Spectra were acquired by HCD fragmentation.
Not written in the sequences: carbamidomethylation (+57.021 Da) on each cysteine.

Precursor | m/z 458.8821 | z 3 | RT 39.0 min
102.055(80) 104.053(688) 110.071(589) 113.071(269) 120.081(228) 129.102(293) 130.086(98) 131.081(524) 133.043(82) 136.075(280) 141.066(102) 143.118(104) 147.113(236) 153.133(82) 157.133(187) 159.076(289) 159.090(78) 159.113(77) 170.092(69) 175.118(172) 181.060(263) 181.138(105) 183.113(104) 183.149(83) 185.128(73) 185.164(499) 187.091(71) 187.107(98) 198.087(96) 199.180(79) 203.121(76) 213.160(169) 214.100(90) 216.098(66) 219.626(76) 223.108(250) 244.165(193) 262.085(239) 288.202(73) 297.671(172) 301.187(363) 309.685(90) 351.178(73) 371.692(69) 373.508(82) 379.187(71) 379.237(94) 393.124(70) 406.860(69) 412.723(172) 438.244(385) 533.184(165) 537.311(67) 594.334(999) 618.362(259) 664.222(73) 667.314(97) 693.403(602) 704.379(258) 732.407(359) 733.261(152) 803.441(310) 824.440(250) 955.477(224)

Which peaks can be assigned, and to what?
y1 +K at 147.113, y2 +P at 244.165, y3 +G at 301.187, y4 +H at 438.244, y4(2+) at 219.626, y5 +V at 537.311, y6 +G at 594.334, y6(2+) at 297.671, y7 +V at 693.403, y8 +M at 824.440, y8(2+) at 412.723, y9 +M at 955.477, b2 +GT at 159.076, y1-H2O at 129.102, y1-NH3 at 130.086, b2-H2O at 141.066, b5-H2O at 533.184, b6-H2O at 664.222, a2 at 131.081, TN-H2O internal at 198.087, TN internal at 216.098, NM[+15.9949] internal at 262.085, GVHG internal at 351.178, NM[+15.9949]M internal at 393.124, Imm-M at 104.053, Imm-H at 110.071

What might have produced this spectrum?
* GTNM[+15.9949]MMVGVHGPK: very likely, 85%
* GTNMM[+15.9949]MVGVHGPK: long shot, 10%
Too few site-determining ions to place the modification firmly.

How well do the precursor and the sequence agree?
The error is -0.7 ppm, given a calculated m/z of 458.8824.

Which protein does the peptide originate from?
Filamin-C (FLNC, Q14315), residues 2664 to 2676.